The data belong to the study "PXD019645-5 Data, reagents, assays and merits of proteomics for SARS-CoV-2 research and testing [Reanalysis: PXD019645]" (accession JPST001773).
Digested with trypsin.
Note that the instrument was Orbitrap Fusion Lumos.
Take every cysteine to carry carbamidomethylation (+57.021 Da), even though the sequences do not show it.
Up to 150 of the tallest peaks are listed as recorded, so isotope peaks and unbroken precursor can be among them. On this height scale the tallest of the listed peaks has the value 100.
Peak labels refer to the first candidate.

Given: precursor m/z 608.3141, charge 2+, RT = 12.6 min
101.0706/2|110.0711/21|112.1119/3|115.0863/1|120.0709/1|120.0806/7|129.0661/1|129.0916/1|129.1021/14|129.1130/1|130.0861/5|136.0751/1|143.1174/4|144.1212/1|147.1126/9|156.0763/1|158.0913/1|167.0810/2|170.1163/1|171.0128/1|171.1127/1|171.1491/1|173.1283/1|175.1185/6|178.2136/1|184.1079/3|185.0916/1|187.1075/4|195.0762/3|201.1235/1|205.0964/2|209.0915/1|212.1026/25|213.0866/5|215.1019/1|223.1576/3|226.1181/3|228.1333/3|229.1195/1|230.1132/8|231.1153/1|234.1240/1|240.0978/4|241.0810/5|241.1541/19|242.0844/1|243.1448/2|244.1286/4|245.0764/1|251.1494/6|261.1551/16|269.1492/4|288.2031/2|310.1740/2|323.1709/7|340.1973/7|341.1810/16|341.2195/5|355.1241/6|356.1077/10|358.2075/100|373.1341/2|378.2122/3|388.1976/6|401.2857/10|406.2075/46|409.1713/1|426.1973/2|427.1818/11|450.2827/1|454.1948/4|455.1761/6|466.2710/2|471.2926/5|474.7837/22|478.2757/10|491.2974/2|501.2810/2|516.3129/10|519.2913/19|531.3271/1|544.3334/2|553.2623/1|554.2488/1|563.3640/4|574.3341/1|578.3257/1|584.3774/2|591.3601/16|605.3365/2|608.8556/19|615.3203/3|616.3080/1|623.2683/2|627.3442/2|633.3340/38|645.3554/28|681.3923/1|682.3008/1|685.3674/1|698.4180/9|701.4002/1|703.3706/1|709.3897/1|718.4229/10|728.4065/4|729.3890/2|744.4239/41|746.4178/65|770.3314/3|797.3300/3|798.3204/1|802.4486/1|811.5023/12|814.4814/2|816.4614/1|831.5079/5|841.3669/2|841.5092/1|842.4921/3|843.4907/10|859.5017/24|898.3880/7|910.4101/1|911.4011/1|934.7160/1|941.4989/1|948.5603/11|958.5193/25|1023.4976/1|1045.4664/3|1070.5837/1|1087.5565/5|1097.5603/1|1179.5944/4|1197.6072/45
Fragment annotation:
175.1185 → y1 +R
288.2031 → y2 +L
401.2857 → y3 +L
516.3129 → y4 +D
645.3554 → y5 +E
744.4239 → y6 +V
843.4907 → y7 +V
958.5193 → y8 +D
1087.5565 → y9 +E
373.1341 → b3 +QED
158.0913 → y1-17
627.3442 → y5-18
941.4989 → y8-17
240.0978 → b2-18
241.0810 → b2-17
355.1241 → b3-18
356.1077 → b3-17
454.1948 → b4-18
455.1761 → b4-17
553.2623 → b5-18
554.2488 → b5-17
682.3008 → b6-18
797.3300 → b7-18
798.3204 → b7-17
910.4101 → b8-18
911.4011 → b8-17
1023.4976 → b9-18
101.0706 → a1
230.1132 → a2
129.1130 → immonium R
231.1153 → a2 iso1
242.0844 → b2-17 iso1
Best match: QEDVVEDLLR - 99%
Modifications: none | Formula: C51H86N14O20 | Calculated monoisotopic mass: 1214.6143 Da | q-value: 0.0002 | Residues whose order the peaks leave open: none